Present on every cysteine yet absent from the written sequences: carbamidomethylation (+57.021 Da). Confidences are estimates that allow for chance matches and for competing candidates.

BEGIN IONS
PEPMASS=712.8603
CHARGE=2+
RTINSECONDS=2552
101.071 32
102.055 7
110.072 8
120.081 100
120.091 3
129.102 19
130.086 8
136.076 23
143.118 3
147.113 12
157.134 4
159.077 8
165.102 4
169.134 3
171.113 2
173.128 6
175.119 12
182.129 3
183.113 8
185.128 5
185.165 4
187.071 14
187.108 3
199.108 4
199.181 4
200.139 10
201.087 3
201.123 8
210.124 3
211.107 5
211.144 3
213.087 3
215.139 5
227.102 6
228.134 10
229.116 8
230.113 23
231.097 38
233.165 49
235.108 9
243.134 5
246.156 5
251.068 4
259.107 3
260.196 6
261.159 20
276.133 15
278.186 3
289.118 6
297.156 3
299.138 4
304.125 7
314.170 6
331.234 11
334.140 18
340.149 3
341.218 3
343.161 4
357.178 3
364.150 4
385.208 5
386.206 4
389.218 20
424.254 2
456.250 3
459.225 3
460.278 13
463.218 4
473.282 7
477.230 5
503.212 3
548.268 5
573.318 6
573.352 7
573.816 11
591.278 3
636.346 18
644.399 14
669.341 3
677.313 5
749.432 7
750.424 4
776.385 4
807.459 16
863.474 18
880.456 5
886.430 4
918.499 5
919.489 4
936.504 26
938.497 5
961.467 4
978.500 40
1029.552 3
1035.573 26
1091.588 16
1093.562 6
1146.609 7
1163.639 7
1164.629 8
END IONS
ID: DAFIDNLYNIAR 99%
Calculated mass: 1423.7096 Da; Bonds covered: 9 of 11; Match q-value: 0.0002; Measured neutral mass: 1423.706 Da; Order not shown by the fragments: D1-A2, N9-I10
Ions assigned: 120.081 is immonium F; 136.076 is immonium Y; 159.077 is a2; 175.119 is y1; 187.071 is b2; 246.156 is y2; 334.140 is b3; 343.161 is internal-IDN; 473.282 is y4; 636.346 is y5; 749.432 is y6; 863.474 is y7; 961.467 is y8-NH3; 978.500 is y8; 1091.588 is y9

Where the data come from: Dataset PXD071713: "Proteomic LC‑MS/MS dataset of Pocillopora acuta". Source organism: Pocillopora acuta. Conditions of this sample: material: whole larvae (pool of 10); time: planula larva. Peptides were produced with trypsin as the protease. MS/MS on Q Exactive HF, fragmentation by HCD.